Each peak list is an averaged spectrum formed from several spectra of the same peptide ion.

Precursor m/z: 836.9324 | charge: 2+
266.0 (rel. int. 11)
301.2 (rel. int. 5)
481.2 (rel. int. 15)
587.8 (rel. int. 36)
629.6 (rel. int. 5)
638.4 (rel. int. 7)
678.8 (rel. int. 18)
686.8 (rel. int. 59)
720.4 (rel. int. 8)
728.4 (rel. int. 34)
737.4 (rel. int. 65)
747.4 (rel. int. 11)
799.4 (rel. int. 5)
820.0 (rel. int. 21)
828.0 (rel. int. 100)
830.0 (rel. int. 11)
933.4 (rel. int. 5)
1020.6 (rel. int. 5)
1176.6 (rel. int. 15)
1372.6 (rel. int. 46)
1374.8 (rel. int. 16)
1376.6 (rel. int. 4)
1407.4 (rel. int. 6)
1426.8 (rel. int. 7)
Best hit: AQTPTPGSADLC[+57.0215]LITK 90%
PTMs: carbamidomethylation on C12
Elemental formula: C71H121N19O25S
Calculated mass: 1671.8502 Da
Matched intensity: 76%
Protein: Glyoxalase domain-containing protein 5 (glod5, Q502D1)
Explained peaks: 301.2 is b(3); 481.2 is b(5)-18; 587.8 is y(11)^2; 638.4 is y(12)^2; 686.8 is y(13)^2; 728.4 is y(14)-18^2; 737.4 is y(14)^2; 747.4 is y(6); 828.0 is prec-18^2; 933.4 is y(8); 1020.6 is y(9); 1372.6 is y(13)

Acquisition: Sample from Danio rerio. Method used for fragmentation: CID. Fragment tolerance: 0.5 m/z.